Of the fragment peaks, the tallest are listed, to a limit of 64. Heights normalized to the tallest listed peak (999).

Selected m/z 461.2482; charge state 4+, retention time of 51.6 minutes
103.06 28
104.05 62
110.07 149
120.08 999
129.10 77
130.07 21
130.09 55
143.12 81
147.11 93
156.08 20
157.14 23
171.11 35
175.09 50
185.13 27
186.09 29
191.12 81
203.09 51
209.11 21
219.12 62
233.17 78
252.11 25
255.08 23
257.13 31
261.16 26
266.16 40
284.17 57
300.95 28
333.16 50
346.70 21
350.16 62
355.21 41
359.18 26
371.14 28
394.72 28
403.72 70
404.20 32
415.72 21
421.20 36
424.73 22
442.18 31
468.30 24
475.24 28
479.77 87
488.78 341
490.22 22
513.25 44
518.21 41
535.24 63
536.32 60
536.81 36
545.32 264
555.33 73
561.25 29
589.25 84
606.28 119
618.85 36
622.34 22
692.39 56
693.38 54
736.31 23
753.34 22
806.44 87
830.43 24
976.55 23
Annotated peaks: y1 +K = 147.11 | y2 +H = 284.17 | y3 +A = 355.21 | y4 +I = 468.30 | y5 +S = 555.33 | y6 +H = 692.39 | y6(2+) = 346.70 | y7 +N = 806.44 | y7(2+) = 403.72 | y9 +GI = 976.55 | y9(2+) = 488.78 | y10(2+) +L = 545.32 | y11(2+) +F = 618.85 | b2 +MA = 203.09 | b3 +F = 350.16 | b4 +A = 421.20 | b5 +N = 535.24 | b6 +A = 606.28 | b7 +F = 753.34 | y1-H2O = 129.10 | y1-NH3 = 130.09 | y2-H2O = 266.16 | y7-H2O(2+) = 394.72 | y9-H2O(2+) = 479.77 | y10-H2O(2+) = 536.32 | y10-NH3(2+) = 536.81 | b5-NH3 = 518.21 | b6-NH3 = 589.25 | a2 = 175.09 | internal LG-CO = 143.12 | internal IA-CO = 157.14 | internal LG = 171.11 | internal IA = 185.13 | internal AN = 186.09 | internal AF-CO = 191.12 | internal AH = 209.11 | internal AF = 219.12 | internal FL-CO = 233.17 | internal NH = 252.11 | internal ANA = 257.13 | internal FL = 261.16 | internal FAN = 333.16 | imm M = 104.05 | imm H = 110.07 | imm F = 120.08
Likeliest peptide: MAFANAFLGINHSIAHK (prob. 99%)
Chemical formula: C84H128N24O21S
Calculated mass: 1840.9407 Da
Bond coverage: 14 of 16
Cleavage: one end was not made by the enzyme

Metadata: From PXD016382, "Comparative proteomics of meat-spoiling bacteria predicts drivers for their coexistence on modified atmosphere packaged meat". Recorded for this sample: material: bacterial cells; medium: meat simulation medium; time: exponential growth phase. Protease used: trypsin. MS/MS on Q Exactive HF-X, fragmentation by HCD.